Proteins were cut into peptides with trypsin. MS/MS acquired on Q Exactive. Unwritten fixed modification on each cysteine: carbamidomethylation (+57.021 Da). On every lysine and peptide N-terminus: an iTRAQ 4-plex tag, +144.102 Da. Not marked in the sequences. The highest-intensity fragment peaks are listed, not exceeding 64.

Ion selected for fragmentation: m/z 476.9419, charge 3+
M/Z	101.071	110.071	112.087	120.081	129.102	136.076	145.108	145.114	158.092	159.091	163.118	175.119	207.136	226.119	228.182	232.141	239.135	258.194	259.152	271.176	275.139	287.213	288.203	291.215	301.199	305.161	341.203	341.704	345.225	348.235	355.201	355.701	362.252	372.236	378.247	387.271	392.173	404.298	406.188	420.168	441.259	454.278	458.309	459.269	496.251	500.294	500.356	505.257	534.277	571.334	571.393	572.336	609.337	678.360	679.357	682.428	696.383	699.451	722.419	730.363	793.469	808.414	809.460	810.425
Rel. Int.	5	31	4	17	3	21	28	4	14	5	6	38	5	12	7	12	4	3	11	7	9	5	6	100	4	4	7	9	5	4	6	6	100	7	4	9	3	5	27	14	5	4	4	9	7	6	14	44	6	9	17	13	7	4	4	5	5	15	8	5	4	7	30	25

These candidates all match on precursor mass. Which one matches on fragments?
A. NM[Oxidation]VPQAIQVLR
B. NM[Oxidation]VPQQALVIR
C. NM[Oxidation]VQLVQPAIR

The answer is B.

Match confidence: 0.99
Explained peaks: 101.071 imm Q, 112.087 imm R-NH3, 145.108 cleaved tag, 158.092 y1-NH3, 175.119 y1, 259.152 b1, 271.176 y2-NH3, 288.203 y2, 387.271 y3, 406.188 b2, 441.259 b3-CH4SO, 500.356 y4, 505.257 b3, 571.393 y5, 682.428 y6-NH3, 699.451 y6, 730.363 b5